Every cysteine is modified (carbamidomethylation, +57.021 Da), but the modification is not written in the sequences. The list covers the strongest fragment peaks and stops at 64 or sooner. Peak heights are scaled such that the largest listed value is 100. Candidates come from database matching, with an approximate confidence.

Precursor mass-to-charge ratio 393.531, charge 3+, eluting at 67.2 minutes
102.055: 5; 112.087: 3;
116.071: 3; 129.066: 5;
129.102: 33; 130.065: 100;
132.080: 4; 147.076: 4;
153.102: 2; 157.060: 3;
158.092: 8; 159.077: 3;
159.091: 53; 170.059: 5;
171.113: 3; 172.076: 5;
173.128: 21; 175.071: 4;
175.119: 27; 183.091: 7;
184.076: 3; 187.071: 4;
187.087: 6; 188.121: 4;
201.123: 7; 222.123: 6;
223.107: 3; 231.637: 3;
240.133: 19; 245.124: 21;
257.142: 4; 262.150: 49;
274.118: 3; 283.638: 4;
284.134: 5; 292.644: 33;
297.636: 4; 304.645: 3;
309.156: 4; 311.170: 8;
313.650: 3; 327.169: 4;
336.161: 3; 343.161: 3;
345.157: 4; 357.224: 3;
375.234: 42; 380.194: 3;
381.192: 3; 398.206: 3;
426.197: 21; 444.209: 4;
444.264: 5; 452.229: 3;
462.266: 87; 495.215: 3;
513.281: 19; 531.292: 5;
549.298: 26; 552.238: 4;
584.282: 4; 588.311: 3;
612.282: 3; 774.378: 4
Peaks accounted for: 175.119 is y1+ +R, 262.150 is y2+ +S, 375.234 is y3+ +L, 188.121 is y3++, 462.266 is y4+ +S, 231.637 is y4++, 549.298 is y5+ +S, 444.209 is b4+, 158.092 is y1-NH3+, 245.124 is y2-NH3+, 357.224 is y3-H2O+, 531.292 is y5-H2O+, 240.133 is b2-H2O+, 311.170 is b3-H2O+, 426.197 is b4-H2O+, 612.282 is b5-H2O+, 102.055 is a1+, 147.076 is internal SS-CO, 157.060 is internal SS-H2O, 159.077 is internal AD-CO, 173.128 is internal SL-CO, 175.071 is internal SS, 187.071 is internal AD, 201.123 is internal SL, 274.118 is internal WS, 112.087 is R-NH3 immonium, 159.091 is W immonium
Leading candidate: EKADWSSLSR
ID confidence: 99%
Also possible: -
Molecular formula: C50H79N15O18
Theoretical neutral mass: 1177.5728 Da
Explained intensity: 58%
Bond coverage: 6 of 9
Species: Mus musculus
Measured neutral mass: 1177.571 Da
Order not shown by the fragments: E1-D4

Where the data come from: Organisms in this study: Homo sapiens and Mus musculus. Sample details: material: heart; time: adult (90 days); extract: mitochondria-enriched protein extract. Proteolysis: trypsin. Measurements were performed with Q Exactive as the instrument.